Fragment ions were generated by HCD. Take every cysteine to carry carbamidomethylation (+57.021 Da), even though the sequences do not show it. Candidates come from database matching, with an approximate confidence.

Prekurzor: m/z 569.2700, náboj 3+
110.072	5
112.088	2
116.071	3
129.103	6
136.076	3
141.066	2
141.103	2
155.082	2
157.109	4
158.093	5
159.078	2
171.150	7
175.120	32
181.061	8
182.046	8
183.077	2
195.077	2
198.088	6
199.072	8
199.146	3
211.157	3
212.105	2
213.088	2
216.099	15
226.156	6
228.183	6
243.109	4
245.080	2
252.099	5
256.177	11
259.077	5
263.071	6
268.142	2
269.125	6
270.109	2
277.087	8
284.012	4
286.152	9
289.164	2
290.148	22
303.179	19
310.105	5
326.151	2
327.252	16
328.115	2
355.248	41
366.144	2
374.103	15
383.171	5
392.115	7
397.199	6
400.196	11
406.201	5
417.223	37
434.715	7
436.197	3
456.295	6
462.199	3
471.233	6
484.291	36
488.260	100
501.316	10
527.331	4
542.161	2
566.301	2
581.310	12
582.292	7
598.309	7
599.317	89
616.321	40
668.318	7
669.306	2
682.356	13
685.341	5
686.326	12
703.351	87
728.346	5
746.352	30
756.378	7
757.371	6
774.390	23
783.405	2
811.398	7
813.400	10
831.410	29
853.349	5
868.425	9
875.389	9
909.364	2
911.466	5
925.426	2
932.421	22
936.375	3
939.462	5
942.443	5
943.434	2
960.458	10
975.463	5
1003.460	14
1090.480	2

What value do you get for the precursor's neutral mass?
Using (m/z − 1.00728) × 3, the mass is 1704.788 Da.

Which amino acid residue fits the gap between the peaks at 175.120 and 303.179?
Delta = 128.059; match: glutamine (Q) (residue mass 128.059).

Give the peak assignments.
175.120: y1+ +R
303.179: y2+ +Q
417.223: y3+ +N
488.260: y4+ +A
616.321: y5+ +Q
703.351: y6+ +S
774.390: y7+ +A
831.410: y8+ +G
960.458: y9+ +E
256.177: b2+ +RV
355.248: b3+ +V
484.291: b4+ +E
599.317: b5+ +D
746.352: b6+ +M[Oxidation]
875.389: b7+ +E
932.421: b8+ +G
1003.460: b9+ +A
1090.480: b10+ +S
157.109: y1-H2O+
158.093: y1-NH3+
286.152: y2-NH3+
400.196: y3-NH3+
471.233: y4-NH3+
685.341: y6-H2O+
686.326: y6-NH3+
756.378: y7-H2O+
757.371: y7-NH3+
813.400: y8-H2O+
942.443: y9-H2O+
943.434: y9-NH3+
581.310: b5-H2O+
582.292: b5-NH3+
682.356: b6-CH4SO+
728.346: b6-H2O+
811.398: b7-CH4SO+
868.425: b8-CH4SO+
939.462: b9-CH4SO+
228.183: a2+
327.252: a3+
456.295: a4+
975.463: a9+
141.066: int. AS-H2O
159.078: int. AS
171.150: int. VV-CO
198.088: int. SQ-H2O
199.146: int. VV
216.099: int. SQ
243.109: int. NQ
245.080: int. ED
259.077: int. M[Oxidation]E-H2O
263.071: int. DM[Oxidation]
277.087: int. M[Oxidation]E
374.103: int. EDM[Oxidation]-H2O
392.115: int. EDM[Oxidation]
112.088: immonium R-NH3

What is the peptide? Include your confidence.
RVVEDM[Oxidation]EGASQANQR
How sure: 99%

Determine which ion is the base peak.
At m/z 488.260 the ion is y4+, which denotes the last 4 residues (ANQR), charge 1+.

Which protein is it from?
WD and tetratricopeptide repeats protein 1 (WDTC1, Q8N5D0), residues 619 to 633.

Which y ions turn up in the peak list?
y1, y2, y3, y4, y5, y6, y7, y8 and y9.

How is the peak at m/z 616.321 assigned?
At m/z 616.321: y5+, corresponding to the last 5 residues (QANQR), charge 1+.